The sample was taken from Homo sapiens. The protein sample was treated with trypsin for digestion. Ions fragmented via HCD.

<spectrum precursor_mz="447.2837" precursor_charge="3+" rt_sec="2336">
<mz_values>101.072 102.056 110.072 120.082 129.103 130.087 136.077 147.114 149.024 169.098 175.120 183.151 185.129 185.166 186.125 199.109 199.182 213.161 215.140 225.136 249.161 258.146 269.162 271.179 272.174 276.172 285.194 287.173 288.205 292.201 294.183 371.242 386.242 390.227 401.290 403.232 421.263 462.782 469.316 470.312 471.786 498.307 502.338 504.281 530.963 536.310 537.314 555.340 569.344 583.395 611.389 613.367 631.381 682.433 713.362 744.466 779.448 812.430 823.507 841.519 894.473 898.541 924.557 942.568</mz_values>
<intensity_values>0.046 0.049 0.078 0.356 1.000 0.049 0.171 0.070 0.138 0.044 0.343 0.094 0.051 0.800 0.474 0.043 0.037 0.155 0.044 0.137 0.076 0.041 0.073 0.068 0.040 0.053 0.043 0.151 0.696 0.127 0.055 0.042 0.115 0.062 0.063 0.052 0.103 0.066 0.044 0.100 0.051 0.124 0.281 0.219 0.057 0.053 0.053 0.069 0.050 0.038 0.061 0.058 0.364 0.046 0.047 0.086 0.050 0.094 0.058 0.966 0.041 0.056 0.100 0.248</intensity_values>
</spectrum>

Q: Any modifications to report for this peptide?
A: No modification to report.

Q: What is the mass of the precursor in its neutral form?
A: It is 1338.829 Da, since (m/z − 1.00728) × 3 gives that value.

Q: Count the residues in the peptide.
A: 12 residues in total.

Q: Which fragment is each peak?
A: y(1) +R 175.12 | y(2) +I 288.21 | y(3) +L 401.29 | y(4) +T 502.34 | y(5) +E 631.38 | y(6) +I 744.47 | y(7) +P 841.52 | y(7) 2+ 421.26 | y(8) +T 942.57 | y(8) 2+ 471.79 | b(2) +LV 213.16 | y(2)-NH3 271.18 | y(5)-H2O 613.37 | y(7)-H2O 823.51 | y(8)-H2O 924.56 | y(8)-H2O 2+ 462.78 | y(10)-H2O 2+ 555.34 | a(2) 185.17 | internal GK 186.13 | internal TP 199.11 | internal TL 215.14 | internal GKT-H2O 269.16 | internal VGK 285.19 | internal GKT 287.17 | internal VGKT 386.24 | immonium E 102.06

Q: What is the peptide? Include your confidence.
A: LVGKTPIETLIR
Conf.: confident, 99%

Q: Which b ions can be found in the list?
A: b2.

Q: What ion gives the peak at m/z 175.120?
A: The m/z 175.120 peak is y(1), meaning the last residue (R), charge 1+.